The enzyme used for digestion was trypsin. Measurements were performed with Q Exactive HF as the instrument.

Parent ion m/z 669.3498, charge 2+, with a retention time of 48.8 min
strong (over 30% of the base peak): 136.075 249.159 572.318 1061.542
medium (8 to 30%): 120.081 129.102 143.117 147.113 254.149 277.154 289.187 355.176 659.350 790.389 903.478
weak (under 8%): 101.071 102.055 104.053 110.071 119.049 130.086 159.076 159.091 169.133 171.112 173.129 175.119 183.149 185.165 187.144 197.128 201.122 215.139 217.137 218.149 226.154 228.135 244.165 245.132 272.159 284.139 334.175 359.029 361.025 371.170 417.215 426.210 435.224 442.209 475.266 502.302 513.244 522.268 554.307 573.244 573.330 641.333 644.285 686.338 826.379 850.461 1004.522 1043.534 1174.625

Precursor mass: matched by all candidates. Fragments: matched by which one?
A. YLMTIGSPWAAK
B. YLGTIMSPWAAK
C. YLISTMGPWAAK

YLGTIMSPWAAK (B).

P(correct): 0.99
Ion assignments: 147.113: y1+ | 218.149: y2+ | 289.187: y3+ | 475.266: y4+ | 572.318: y5+ | 659.350: y6+ | 790.389: y7+ | 903.478: y8+ | 1004.522: y9+ | 1061.542: y10+ | 1174.625: y11+ | 277.154: b2+ | 334.175: b3+ | 435.224: b4+ | 129.102: y1-H2O+ | 130.086: y1-NH3+ | 201.122: y2-NH3+ | 272.159: y3-NH3+ | 641.333: y6-H2O+ | 1043.534: y10-H2O+ | 522.268: y10-H2O++ | 417.215: b4-H2O+ | 249.159: a2+ | 143.117: int. LG-CO | 159.076: int. GT | 171.112: int. LG | 187.144: int. TI-CO | 197.128: int. TI-H2O | 215.139: int. TI | 217.137: int. IM-CO | 245.132: int. IM | 284.139: int. PW | 355.176: int. PWA | 371.170: int. SPW | 426.210: int. PWAA | 442.209: int. SPWA | 104.053: imm. M | 136.075: imm. Y | 159.091: imm. W